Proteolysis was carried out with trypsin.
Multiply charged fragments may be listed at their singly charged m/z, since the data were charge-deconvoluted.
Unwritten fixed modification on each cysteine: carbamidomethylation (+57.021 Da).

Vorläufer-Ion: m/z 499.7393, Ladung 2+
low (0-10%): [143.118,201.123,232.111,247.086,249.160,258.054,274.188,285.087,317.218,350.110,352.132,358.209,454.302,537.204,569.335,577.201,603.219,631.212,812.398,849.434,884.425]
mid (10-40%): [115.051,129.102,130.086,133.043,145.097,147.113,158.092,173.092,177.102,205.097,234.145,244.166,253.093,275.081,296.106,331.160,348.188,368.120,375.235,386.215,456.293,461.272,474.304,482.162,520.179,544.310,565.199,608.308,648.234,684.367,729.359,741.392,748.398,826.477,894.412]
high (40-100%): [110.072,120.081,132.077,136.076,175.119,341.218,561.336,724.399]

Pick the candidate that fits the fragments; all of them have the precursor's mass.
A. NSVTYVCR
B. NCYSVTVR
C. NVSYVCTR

Answer: B
Matched b and y fragment ions: 2 for A, 8 for B and 2 for C.

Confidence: 99%
Fragment assignments:
* 133.043 = imm(C(cam))
* 136.076 = imm(Y)
* 158.092 = y1-NH3
* 175.119 = y1
* 247.086 = a2
* 258.054 = b2-NH3
* 274.188 = y2
* 275.081 = b2
* 358.209 = y3-NH3
* 375.235 = y3
* 456.293 = y4-H2O
* 474.304 = y4
* 544.310 = y5-NH3
* 561.336 = y5
* 724.399 = y6
* 884.425 = y7